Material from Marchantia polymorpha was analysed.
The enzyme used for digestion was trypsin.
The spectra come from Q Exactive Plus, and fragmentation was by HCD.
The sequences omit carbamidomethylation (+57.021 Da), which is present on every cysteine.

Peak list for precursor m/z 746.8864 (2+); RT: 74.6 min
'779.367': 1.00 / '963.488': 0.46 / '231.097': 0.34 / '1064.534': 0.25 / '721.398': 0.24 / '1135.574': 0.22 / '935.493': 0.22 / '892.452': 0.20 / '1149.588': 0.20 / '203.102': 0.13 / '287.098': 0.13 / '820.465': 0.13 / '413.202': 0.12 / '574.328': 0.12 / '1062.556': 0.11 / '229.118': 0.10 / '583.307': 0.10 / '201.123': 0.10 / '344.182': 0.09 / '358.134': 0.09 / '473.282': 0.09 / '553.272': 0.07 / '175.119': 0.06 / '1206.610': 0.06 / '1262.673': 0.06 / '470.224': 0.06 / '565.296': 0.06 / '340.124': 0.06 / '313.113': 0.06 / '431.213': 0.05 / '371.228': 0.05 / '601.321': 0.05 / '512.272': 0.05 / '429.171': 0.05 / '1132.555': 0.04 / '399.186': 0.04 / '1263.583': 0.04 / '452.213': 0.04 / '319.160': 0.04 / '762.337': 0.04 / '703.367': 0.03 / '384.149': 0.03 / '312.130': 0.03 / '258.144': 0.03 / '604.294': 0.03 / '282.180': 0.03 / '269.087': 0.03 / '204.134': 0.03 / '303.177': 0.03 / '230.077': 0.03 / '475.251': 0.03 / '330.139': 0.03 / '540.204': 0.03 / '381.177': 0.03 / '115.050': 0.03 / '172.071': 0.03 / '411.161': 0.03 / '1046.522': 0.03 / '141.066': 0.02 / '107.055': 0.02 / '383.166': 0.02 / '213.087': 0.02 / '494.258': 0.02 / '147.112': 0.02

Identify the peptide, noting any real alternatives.
TELSVAIPEGTYGR 99%

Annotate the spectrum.
y1 175.119
int. LS 201.123
a2 203.102
b2-H2O 213.087
b2 231.097
int. SVA 258.144
int. AIP 282.180
b3 344.182
int. LSVA 371.228
b4-H2O 413.202
b4 431.213
b5-H2O 512.272
y5 553.272
b6-H2O 583.307
b6 601.321
y7-NH3 762.337
y7 779.367
y8 892.452
y9 963.488
y10 1062.556
y11-NH3 1132.555
y11 1149.588
y12 1262.673

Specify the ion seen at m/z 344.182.
m/z 344.182 corresponds to b3, i.e. the first 3 residues (TEL), charge 1+.